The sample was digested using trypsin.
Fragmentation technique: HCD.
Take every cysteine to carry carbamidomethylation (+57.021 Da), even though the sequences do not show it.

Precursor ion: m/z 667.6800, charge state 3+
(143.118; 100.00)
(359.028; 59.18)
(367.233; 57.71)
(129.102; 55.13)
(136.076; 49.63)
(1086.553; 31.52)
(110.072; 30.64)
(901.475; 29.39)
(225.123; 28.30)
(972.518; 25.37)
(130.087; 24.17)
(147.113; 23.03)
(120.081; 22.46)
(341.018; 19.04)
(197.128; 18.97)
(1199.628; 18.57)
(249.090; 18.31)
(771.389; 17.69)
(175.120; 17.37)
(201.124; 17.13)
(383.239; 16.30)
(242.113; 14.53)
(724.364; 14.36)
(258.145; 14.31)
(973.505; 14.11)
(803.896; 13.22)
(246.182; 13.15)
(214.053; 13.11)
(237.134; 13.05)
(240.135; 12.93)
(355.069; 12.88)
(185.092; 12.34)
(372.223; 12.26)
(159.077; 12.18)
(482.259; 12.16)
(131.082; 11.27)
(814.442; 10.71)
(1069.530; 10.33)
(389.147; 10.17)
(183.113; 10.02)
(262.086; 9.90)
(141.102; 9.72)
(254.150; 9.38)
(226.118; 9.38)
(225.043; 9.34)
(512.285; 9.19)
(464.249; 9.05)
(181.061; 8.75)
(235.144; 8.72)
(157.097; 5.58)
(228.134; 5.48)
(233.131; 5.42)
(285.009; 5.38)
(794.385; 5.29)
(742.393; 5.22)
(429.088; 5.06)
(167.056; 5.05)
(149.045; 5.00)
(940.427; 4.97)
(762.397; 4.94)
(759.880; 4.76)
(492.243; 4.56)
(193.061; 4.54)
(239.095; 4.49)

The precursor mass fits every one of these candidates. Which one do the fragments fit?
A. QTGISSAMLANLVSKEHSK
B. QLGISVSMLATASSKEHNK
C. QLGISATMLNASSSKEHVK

C. Looking at matched b and y ions, we get 2 for A, 3 for B and 9 for C.

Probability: 0.90
Peaks accounted for: 147.113: y(1) | 246.182: y(2) | 383.239: y(3) | 512.285: y(4) | 814.442: y(7) | 901.475: y(8) | 972.518: y(9) | 1086.553: y(10) | 1199.628: y(11) | 129.102: y(1)-H2O | 130.087: y(1)-NH3 | 1069.530: y(10)-NH3 | 225.123: b(2)-NH3 | 482.259: b(5)-NH3 | 240.135: int GIS-H2O | 258.145: int GIS | 110.072: immonium H